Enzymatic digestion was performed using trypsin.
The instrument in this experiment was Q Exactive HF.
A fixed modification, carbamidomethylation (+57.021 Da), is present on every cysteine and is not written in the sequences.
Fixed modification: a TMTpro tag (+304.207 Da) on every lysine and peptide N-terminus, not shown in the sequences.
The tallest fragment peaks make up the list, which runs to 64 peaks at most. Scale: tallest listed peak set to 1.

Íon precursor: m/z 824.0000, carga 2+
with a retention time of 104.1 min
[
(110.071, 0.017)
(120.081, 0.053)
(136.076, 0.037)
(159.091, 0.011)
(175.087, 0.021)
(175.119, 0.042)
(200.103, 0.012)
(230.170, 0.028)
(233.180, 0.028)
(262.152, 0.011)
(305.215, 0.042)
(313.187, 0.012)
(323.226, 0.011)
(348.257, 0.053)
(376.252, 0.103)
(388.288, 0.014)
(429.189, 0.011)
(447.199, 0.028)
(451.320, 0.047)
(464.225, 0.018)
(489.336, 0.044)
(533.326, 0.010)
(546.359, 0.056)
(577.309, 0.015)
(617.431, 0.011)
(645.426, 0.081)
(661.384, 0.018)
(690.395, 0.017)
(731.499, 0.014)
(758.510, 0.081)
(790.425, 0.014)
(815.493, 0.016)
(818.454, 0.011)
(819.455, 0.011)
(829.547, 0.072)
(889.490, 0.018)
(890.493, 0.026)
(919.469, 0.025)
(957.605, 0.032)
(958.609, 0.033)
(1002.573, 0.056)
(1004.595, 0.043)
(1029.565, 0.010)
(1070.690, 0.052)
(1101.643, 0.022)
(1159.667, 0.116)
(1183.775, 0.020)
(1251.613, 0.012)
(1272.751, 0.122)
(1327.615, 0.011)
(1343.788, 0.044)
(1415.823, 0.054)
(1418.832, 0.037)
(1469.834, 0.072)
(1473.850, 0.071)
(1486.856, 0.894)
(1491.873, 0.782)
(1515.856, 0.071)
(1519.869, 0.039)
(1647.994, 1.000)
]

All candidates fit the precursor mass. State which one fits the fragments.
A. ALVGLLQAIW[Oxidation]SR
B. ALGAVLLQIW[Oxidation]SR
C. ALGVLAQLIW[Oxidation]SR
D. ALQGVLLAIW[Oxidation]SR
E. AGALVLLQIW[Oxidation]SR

C, sequence ALGVLAQLIW[Oxidation]SR. Matched b and y fragment ions: 12 for A, 12 for B, 18 for C, 8 for D and 9 for E.

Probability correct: 90%
Annotation:
- 376.252: b1
- 645.426: b4
- 758.510: b5
- 829.547: b6
- 546.359: b3
- 1002.573: y8
- 348.257: a1
- 1070.690: b8
- 489.336: b2
- 305.215: whole tag
- 175.119: y1
- 958.609: b7 isotope
- 957.605: b7
- 447.199: y3-NH3
- 1101.643: y9
- 1183.775: b9
- 464.225: y3
- 889.490: y7
- 690.395: y5
- 815.493: prec-NH3++
- 577.309: y4
- 262.152: y2
- 159.091: immonium W
- 819.455: y6 isotope
- 617.431: a4
- 818.454: y6